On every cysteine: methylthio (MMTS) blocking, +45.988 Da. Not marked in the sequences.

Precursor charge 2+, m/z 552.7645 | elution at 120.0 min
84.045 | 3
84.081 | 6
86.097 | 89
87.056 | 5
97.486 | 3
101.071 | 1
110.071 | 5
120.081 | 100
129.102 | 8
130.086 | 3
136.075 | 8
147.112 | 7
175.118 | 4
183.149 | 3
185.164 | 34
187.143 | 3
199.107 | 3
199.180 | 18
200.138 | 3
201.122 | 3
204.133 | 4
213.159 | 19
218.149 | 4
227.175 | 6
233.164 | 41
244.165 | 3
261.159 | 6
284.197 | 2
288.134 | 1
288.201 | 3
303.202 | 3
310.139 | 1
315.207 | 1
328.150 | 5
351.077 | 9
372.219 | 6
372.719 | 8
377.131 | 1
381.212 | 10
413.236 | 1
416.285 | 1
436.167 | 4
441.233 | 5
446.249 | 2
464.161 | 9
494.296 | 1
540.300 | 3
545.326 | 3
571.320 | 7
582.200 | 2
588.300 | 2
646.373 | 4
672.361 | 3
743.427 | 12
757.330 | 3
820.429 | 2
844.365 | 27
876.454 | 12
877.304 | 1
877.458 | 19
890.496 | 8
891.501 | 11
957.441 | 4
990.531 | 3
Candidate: FLSCNLYAK (99%)
Mods: only the fixed ones | Elemental formula: C50H77N11O13S2 | Calculated monoisotopic mass: 1103.5144 Da | Error: +0.1 ppm | Bond coverage: 7 of 8 | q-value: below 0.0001 | Protein: Coatomer subunit beta (SEC26, P41810) | Taxon: Saccharomyces cerevisiae | Neutral mass: 1103.514 Da | Stretches of unproven order: C4-N5
Annotation: 147.11 [y1 +K], 218.15 [y2 +A], 381.21 [y3 +Y], 494.30 [y4 +L], 757.33 [y6 +CN], 844.37 [y7 +S], 957.44 [y8 +L], 261.16 [b2 +FL], 129.10 [y1-H2O], 130.09 [y1-NH3], 200.14 [y2-H2O], 201.12 [y2-NH3], 233.16 [a2], 351.08 [internal-SCN], 377.13 [internal-CNL], 464.16 [internal-LSCN], 84.08 [imm K-NH3], 86.10 [imm L/I], 87.06 [imm N], 120.08 [imm F], 136.08 [imm Y]

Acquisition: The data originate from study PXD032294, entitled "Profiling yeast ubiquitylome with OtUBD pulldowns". The sample was prepared from Saccharomyces cerevisiae. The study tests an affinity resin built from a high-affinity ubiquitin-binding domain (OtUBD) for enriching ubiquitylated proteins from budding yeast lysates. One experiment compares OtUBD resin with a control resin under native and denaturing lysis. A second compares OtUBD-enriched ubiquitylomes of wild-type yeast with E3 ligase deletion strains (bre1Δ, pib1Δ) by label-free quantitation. Recorded for this sample: material: whole cell lysate, affinity pulldown eluate; medium: YPD; time: mid-exponential phase. Digestion was done with trypsin. Spectra from Q Exactive.